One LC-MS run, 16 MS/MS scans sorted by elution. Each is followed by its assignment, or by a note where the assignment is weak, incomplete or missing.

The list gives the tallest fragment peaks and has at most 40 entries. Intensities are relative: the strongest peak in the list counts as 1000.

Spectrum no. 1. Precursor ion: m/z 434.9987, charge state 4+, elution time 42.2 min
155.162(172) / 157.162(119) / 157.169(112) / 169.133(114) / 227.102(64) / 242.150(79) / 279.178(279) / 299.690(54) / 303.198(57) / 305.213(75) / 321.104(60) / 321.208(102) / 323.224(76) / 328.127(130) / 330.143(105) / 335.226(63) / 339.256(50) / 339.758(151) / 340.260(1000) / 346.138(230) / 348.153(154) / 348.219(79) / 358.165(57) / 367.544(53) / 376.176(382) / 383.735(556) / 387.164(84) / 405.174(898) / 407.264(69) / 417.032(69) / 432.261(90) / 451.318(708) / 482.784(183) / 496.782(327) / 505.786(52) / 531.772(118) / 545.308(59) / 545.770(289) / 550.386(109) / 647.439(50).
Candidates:
  (+304.21)-RHVS(+79.97)PEPVK(+304.21) (firm)
Modifications: a TMTpro tag on the N-terminus, phosphorylation on S4 and a TMTpro tag on K9
Observed mass: 1735.966 Da
Fragment annotation: y1 = 451.32, b4-98^2+ = 383.74, b6-98^2+ = 496.78, b6^2+ = 545.77, y2 = 550.39, b5-98^2+ = 432.26, tag ion = 305.21, b7-98^2+ = 545.31, b2^2+ = 299.69, y3 = 647.44

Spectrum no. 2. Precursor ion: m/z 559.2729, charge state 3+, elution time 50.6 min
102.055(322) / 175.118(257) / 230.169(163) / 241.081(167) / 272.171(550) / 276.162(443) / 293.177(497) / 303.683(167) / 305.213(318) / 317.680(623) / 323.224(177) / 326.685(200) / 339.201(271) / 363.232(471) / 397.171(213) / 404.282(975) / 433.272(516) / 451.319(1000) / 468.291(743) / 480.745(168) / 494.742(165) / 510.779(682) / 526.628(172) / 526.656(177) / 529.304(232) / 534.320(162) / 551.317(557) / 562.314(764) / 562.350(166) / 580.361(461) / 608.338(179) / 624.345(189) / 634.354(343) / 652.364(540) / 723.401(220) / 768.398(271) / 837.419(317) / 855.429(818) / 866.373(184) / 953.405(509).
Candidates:
  (+304.21)-VM(+15.99)TASGSSS(+79.97)PVPR (fair)
  (+304.21)-VM(+15.99)TASGSS(+79.97)SPVPR (speculative)
Observed mass: 1674.797 Da
Fragment annotation for the leading candidate: b1 = 404.28, y9-98 = 855.43, y4 = 468.29, b2 = 551.32, y2 = 272.17, b3 = 652.36, y9 = 953.41, b3-18 = 634.35, tag ion = 305.21, y8-98 = 768.40, y1 = 175.12, b4 = 723.40, y6-98 = 624.35, y8 = 866.37

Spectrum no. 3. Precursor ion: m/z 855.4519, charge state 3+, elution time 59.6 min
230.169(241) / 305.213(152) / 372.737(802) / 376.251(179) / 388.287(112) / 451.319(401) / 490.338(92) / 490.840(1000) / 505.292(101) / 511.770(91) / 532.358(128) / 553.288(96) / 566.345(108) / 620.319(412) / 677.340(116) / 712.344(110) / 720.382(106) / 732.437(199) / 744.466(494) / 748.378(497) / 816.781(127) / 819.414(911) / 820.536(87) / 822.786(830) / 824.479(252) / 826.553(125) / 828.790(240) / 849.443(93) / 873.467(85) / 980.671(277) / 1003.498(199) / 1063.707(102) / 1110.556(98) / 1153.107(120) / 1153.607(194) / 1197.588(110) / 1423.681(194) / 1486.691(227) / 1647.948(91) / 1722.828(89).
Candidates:
  (+304.21)-AEDGAAPSPSSET(+79.97)PK(+304.21)K(+304.21) (firm)
Modifications: a TMTpro tag on the N-terminus, phosphorylation on T13, a TMTpro tag on K15 and a TMTpro tag on K16
Observed mass: 2563.334 Da
Fragment annotation: y3^2+ = 490.84, b6 = 819.41, precursor-98^3+ = 822.79, b5 = 748.38, b3 = 620.32, y1 = 451.32, y3 = 980.67, y10-98^2+ = 824.48, b13-98 = 1486.69, y8-98^2+ = 732.44, b8 = 1003.50, b1 = 376.25, tag ion = 305.21, y4-98^2+ = 532.36, b4 = 677.34, a5 = 720.38, y4-98 = 1063.71, b2 = 505.29, precursor-18^3+ = 849.44, y10-98 = 1647.95, y10^2+ = 873.47

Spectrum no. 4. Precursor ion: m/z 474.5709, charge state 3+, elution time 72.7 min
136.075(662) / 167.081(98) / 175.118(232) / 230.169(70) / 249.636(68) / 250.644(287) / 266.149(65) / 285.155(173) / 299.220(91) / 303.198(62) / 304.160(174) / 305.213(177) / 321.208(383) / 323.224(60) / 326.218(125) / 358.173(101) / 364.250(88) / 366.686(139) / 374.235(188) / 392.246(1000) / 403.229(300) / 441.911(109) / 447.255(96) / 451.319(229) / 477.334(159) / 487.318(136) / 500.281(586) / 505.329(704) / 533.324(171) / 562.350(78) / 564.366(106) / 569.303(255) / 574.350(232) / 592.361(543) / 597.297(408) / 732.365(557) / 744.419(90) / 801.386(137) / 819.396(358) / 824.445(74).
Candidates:
  (+304.21)-SLSYS(+79.97)PVER (firm)
Modifications: a TMTpro tag on the N-terminus and phosphorylation on S5
Observed mass: 1420.691 Da
Fragment annotation: b1 = 392.25, b2 = 505.33, immonium Y = 136.08, y4 = 500.28, y6-98 = 732.37, b3 = 592.36, y7-98 = 819.40, y3 = 403.23, y4^2+ = 250.64, y5-98 = 569.30, b3-18 = 574.35, y1 = 175.12, tag ion = 305.21, y2 = 304.16, y5-98^2+ = 285.16, a2 = 477.33, y6-98^2+ = 366.69, b2-18 = 487.32, precursor-98^3+ = 441.91, a3 = 564.37, a1 = 364.25, b5-98 = 824.45

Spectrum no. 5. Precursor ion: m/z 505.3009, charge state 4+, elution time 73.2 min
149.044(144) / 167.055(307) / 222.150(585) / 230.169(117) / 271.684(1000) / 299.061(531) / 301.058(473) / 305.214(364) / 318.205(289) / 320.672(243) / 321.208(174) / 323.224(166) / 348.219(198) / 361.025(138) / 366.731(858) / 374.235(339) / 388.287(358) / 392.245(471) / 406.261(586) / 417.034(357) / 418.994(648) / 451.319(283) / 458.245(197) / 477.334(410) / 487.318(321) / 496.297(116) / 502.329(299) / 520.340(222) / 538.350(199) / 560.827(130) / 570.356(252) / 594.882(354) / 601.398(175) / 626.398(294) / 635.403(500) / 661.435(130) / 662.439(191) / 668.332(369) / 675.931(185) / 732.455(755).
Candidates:
  (+304.21)-S(+79.97)PVVSK(+304.21)PPSK(+304.21) (good)
Modifications: a TMTpro tag on the N-terminus, phosphorylation on S1, a TMTpro tag on K6 and a TMTpro tag on K10
Observed mass: 2017.174 Da
Fragment annotation: y4^2+ = 366.73, y4 = 732.46, y3 = 635.40, b3 = 668.33, tag ion = 305.21, b6-98^2+ = 594.88, y6^2+ = 626.40, y3^2+ = 318.21, y1 = 451.32, b3-98 = 570.36, y2-18 = 520.34, y2 = 538.35, y7^2+ = 675.93

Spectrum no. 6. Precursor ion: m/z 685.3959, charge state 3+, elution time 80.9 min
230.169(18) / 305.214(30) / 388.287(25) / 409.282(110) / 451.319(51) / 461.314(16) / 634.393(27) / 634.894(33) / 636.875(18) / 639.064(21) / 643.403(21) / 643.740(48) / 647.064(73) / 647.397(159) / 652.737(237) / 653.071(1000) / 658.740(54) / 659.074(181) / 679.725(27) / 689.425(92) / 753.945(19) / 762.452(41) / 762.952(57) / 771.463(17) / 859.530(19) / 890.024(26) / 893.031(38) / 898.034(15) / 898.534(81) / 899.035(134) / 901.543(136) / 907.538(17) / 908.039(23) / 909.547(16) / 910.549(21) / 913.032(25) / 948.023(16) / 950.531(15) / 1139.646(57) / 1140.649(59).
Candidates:
  (+304.21)-RLDGLPNS(+79.97)PIRK(+304.21) (fair)
Observed mass: 2053.166 Da
Fragment annotation: precursor-98^3+ = 652.74, y4^2+ = 409.28, b3 = 689.43, b8-98 isotope = 1140.65, b8-98 = 1139.65, y1 = 451.32, y9-98^2+ isotope = 634.89, tag ion = 305.21, y9-98^2+ = 634.39, precursor-17^3+ = 679.73, b5 = 859.53, b1 = 461.31

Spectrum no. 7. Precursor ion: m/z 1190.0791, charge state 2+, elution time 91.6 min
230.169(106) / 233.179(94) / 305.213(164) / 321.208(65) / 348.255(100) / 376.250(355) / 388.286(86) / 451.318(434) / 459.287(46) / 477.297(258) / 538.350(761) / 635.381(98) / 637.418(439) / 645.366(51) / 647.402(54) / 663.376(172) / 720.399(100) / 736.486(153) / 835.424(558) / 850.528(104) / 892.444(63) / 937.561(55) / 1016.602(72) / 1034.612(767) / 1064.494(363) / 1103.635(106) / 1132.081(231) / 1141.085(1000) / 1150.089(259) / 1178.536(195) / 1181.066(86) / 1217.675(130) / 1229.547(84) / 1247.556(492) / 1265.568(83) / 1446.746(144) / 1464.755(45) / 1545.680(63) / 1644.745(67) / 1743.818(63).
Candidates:
  (+304.21)-ATWGDGGDNS(+79.97)PSNVVSK(+304.21) (firm)
Modifications: a TMTpro tag on the N-terminus, phosphorylation on S10 and a TMTpro tag on K17
Observed mass: 2378.144 Da
Fragment annotation: precursor-98^2+ = 1141.09, y7 = 1034.61, y2 = 538.35, b5 = 835.42, b10-98 = 1247.56, y3 = 637.42, y1 = 451.32, b8 = 1064.49, b1 = 376.25, b2 = 477.30, b9 = 1178.54, b3 = 663.38, tag ion = 305.21, y4 = 736.49, y12-98 = 1446.75, y9-98 = 1217.68, y8-98 = 1103.64, y5 = 850.53, b4 = 720.40, a1 = 348.26, a3 = 635.38, precursor-18^2+ = 1181.07, y7-18 = 1016.60, b14-98 = 1644.75, b6 = 892.44, b13-98 = 1545.68, b15-98 = 1743.82, y6 = 937.56, b3-18 = 645.37, b2-18 = 459.29

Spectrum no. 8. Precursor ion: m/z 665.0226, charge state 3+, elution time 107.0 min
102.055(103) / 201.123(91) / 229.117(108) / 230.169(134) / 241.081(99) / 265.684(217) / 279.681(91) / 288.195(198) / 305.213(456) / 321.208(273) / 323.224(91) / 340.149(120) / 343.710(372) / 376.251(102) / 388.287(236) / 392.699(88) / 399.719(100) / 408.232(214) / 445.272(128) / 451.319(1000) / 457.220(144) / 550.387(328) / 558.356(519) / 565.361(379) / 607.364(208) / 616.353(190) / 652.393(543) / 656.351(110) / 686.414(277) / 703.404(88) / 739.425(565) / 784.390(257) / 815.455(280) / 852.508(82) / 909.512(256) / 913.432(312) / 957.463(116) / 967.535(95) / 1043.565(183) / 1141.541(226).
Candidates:
  (+304.21)-AS(+79.97)LQELDLSSNK(+304.21) (firm)
Modifications: a TMTpro tag on the N-terminus, phosphorylation on S2 and a TMTpro tag on K12
Observed mass: 1992.046 Da
Fragment annotation: y1 = 451.32, y4 = 739.43, y3 = 652.39, b3-98 = 558.36, tag ion = 305.21, y2 = 565.36, b5 = 913.43, b5-98 = 815.46, b4-98 = 686.41, b4 = 784.39, b7 = 1141.54, b7-98 = 1043.57, b2-98 = 445.27, internal LD = 229.12, immonium E = 102.06, b1 = 376.25, y6 = 967.54, internal LS = 201.12, y5 = 852.51

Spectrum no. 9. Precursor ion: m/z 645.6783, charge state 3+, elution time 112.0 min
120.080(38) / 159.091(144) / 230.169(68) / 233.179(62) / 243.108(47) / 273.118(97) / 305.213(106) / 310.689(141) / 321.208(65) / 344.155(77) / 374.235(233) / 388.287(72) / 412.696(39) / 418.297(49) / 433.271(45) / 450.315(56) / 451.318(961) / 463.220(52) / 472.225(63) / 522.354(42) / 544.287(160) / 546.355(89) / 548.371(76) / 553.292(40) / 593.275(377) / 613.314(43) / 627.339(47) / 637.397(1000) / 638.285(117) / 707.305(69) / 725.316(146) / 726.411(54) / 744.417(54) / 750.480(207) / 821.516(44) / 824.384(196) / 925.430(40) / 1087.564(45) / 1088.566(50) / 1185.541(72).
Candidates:
  (+304.21)-S(+79.97)PSSVTGNALWK(+304.21) (good)
Modifications: a TMTpro tag on the N-terminus, phosphorylation on S1 and a TMTpro tag on K12
Observed mass: 1934.013 Da
Fragment annotation: y2 = 637.40, y1 = 451.32, y3 = 750.48, b5-18 = 824.38, b4-18 = 725.32, immonium W = 159.09, y2-17^2+ = 310.69, b3-18 = 638.29, tag ion = 305.21, internal TGN = 273.12, internal TGNA = 344.16, b9 = 1185.54, b5-98 = 744.42, b9-98 isotope = 1088.57, internal GNA = 243.11, b9-98 = 1087.56, y4 = 821.52, b6-18 = 925.43

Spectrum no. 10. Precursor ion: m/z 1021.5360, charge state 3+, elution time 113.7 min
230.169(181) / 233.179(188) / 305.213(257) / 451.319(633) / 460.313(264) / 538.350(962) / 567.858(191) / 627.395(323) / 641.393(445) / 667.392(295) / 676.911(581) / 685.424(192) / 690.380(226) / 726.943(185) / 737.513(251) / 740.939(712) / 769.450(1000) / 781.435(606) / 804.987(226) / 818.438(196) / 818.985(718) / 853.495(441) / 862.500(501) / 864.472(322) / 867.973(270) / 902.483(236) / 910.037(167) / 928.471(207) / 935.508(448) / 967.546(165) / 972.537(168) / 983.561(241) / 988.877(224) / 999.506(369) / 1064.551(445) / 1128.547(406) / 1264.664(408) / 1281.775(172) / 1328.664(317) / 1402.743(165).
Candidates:
  (+304.21)-K(+304.21)LS(+79.97)ASGFAQGVSIEAM(+15.99)NESK(+304.21) (good)
  (+304.21)-K(+304.21)LSAS(+79.97)GFAQGVSIEAM(+15.99)NESK(+304.21) (speculative)
Modifications: a TMTpro tag on the N-terminus, a TMTpro tag on K1, phosphorylation on S3, oxidation on M16 and a TMTpro tag on K20
Observed mass: 3061.586 Da
Fragment annotation for the leading candidate: b10-98^2+ = 769.45, y2 = 538.35, b11-98^2+ = 818.99, b9-98^2+ = 740.94, y1 = 451.32, y4 = 781.44, b8-98^2+ = 676.91, b12-98^2+ = 862.50, y6-64 = 935.51, b7-98^2+ = 641.39, y7-64 = 1064.55, y9-64 = 1264.66, y7 = 1128.55, y6 = 999.51, y5-64 = 864.47, y9 = 1328.66, y3 = 667.39, b11^2+ = 867.97, b3-98^2+ = 460.31, tag ion = 305.21, b1 = 737.51, b14-98^2+ = 983.56, b12-18^2+ = 902.48, b7^2+ = 690.38, precursor-98^3+ = 988.88, y5 = 928.47, b10^2+ = 818.44, b6-98^2+ = 567.86, b7-98 = 1281.78

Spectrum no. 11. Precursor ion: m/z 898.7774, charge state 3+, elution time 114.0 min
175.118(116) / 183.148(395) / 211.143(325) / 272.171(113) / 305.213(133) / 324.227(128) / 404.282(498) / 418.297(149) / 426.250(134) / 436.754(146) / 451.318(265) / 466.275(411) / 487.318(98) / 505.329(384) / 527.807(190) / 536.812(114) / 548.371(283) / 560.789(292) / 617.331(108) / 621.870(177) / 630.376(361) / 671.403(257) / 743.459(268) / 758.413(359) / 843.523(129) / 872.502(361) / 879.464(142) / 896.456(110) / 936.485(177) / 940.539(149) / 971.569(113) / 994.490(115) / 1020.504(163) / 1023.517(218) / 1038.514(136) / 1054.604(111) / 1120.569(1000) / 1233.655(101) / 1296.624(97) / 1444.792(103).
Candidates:
  (+304.21)-VPEIEVTVEGPNNSS(+79.97)PQTSAVR (fair)
  (+304.21)-VPEIEVTVEGPNNS(+79.97)SPQTSAVR (speculative)
Observed mass: 2693.310 Da
Fragment annotation for the leading candidate: b1 = 404.28, b5 = 872.50, b3 = 630.38, y7 = 758.41, b4 = 743.46, tag ion = 305.21, y1 = 175.12, b6 = 971.57, b7-18 = 1054.60, y13-98 = 1296.62

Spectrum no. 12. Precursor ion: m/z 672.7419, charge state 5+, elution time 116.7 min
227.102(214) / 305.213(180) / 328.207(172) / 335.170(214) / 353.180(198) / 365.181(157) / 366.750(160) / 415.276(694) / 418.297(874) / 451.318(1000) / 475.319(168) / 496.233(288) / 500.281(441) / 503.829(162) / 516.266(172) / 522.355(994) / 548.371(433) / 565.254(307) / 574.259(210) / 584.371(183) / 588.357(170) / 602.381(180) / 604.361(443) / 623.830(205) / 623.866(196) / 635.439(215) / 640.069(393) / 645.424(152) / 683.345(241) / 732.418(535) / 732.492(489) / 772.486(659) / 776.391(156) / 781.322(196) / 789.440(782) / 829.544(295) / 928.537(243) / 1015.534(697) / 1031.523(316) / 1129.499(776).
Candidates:
  (+304.21)-LGEQGPEPGPT(+79.97)PPQTPT(+79.97)PPSTPPLAK(+304.21) (speculative)
  (+304.21)-LGEQGPEPGPT(+79.97)PPQT(+79.97)PTPPSTPPLAK(+304.21) (speculative)
  (+304.21)-LGEQGPEPGPTPPQT(+79.97)PT(+79.97)PPSTPPLAK(+304.21) (speculative)
  (+304.21)-LGEQGPEPGPTPPQTPT(+79.97)PPST(+79.97)PPLAK(+304.21) (speculative)
Observed mass: 3358.673 Da
Fragment annotation for the leading candidate: y1 = 451.32, y2 = 522.36, b1 = 418.30, b5 = 789.44, b7 = 1015.53, y5^2+ = 415.28, b4 = 732.42, y4 = 732.49, b3 = 604.36, y5 = 829.54, y3 = 635.44, internal PE = 227.10, tag ion = 305.21, b2 = 475.32, y4^2+ = 366.75

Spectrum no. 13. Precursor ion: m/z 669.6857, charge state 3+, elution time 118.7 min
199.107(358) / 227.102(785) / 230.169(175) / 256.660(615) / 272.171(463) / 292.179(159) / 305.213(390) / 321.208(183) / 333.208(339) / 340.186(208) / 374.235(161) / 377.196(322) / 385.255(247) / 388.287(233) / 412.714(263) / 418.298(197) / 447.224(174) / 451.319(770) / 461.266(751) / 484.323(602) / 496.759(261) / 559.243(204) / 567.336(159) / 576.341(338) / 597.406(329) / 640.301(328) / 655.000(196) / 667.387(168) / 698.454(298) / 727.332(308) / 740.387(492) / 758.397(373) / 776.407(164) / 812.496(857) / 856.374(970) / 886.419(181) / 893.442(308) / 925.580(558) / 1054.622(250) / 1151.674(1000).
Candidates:
  (+304.21)-SS(+79.97)PAEPELNTIVIPR (fair)
  (+304.21)-S(+79.97)SPAEPELNTIVIPR (speculative)
Observed mass: 2006.035 Da
Fragment annotation for the leading candidate: y10 = 1151.67, b5 = 856.37, y7 = 812.50, internal EP = 227.10, b2-98 = 461.27, y4 = 484.32, y8 = 925.58, y2 = 272.17, tag ion = 305.21, b5-98 = 758.40, internal EP-28 = 199.11, y10^2+ = 576.34, y5 = 597.41, b4 = 727.33, y6 = 698.45, y9 = 1054.62, y3 = 385.26, internal PEL = 340.19, b2 = 559.24, y10-18^2+ = 567.34

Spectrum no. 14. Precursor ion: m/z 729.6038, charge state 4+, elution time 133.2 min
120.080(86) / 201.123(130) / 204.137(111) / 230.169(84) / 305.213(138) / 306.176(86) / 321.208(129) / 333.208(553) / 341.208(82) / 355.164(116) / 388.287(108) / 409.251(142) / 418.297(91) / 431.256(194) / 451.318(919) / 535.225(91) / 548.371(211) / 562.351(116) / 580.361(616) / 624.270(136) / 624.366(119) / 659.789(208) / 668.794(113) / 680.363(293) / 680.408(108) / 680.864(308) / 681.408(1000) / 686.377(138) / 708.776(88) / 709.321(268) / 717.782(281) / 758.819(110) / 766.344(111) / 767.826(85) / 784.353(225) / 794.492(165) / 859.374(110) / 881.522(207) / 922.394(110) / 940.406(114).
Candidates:
  (+304.21)-GS(+79.97)PTGSS(+79.97)PNNASELSLASLTEK(+304.21) (fair)
  (+304.21)-GS(+79.97)PTGS(+79.97)SPNNASELSLASLTEK(+304.21) (speculative)
Observed mass: 2914.386 Da
Fragment annotation for the leading candidate: y3 = 681.41, y1 = 451.32, y2 = 580.36, b4-18 = 709.32, b5 = 784.35, y5 = 881.52, b2-98 = 431.26, y4 = 794.49, tag ion = 305.21, b5-98 = 686.38, internal LS = 201.12, y2-18 = 562.35, b7-98 = 940.41, b5-18 = 766.34, y3^2+ = 341.21

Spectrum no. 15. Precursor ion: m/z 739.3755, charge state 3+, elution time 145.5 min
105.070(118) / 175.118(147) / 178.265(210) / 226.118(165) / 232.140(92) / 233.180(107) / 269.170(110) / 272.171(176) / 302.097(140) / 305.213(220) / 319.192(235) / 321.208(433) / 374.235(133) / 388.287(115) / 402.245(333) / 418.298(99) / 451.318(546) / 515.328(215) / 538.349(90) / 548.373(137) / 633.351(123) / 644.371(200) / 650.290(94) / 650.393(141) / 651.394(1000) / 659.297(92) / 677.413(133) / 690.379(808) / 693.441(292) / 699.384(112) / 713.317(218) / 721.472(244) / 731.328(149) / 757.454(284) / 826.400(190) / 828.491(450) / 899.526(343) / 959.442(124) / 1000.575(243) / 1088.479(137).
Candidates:
  (+304.21)-TS(+79.97)ASLDEGATAALELGLGR (fair)
  (+304.21)-T(+79.97)SASLDEGATAALELGLGR (speculative)
Observed mass: 2215.105 Da
Fragment annotation for the leading candidate: y8 = 828.49, y9 = 899.53, y4 = 402.25, y7 = 757.45, y10 = 1000.58, tag ion = 305.21, b4-18 = 713.32, y5 = 515.33, y6 = 644.37, b5-18 = 826.40, b4 = 731.33, y1 = 175.12, internal DEG = 302.10, b7 = 1088.48, b6 = 959.44, b4-98 = 633.35, y2 = 232.14

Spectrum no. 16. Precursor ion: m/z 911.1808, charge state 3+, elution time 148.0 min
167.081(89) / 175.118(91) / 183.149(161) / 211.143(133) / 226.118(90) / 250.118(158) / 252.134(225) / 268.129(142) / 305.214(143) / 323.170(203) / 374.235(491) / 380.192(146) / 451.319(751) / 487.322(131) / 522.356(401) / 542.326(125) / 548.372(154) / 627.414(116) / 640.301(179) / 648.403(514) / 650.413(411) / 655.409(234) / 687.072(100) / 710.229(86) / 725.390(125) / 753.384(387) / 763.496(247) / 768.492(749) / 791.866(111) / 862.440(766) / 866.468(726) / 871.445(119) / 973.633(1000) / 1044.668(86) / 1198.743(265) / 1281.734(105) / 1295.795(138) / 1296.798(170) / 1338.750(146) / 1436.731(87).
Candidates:
  (+304.21)-S(+79.97)PALLPSTVEGPPGAPLLQAK(+304.21) (firm)
Modifications: a TMTpro tag on the N-terminus, phosphorylation on S1 and a TMTpro tag on K21
Observed mass: 2730.521 Da
Fragment annotation: y6 = 973.63, y1 = 451.32, b5-98 = 768.49, b5 = 866.47, y10^2+ = 648.40, y3 = 650.41, y2 = 522.36, b4 = 753.38, y9 = 1198.74, y4 = 763.50, b4-98 = 655.41, internal GPP = 252.13, internal PPGA = 323.17, b3 = 640.30, y10 isotope = 1296.80, internal LP-28 = 183.15, b11-98 = 1338.75, tag ion = 305.21, y10 = 1295.80, internal LP = 211.14, y6^2+ = 487.32, a4 = 725.39, b3-98 = 542.33, b10-98 = 1281.73, internal PGA = 226.12, b11 = 1436.73, y7 = 1044.67

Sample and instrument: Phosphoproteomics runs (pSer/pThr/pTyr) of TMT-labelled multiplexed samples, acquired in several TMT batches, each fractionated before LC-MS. Proteins were proteolysed with trypsin. Fragmentation: HCD.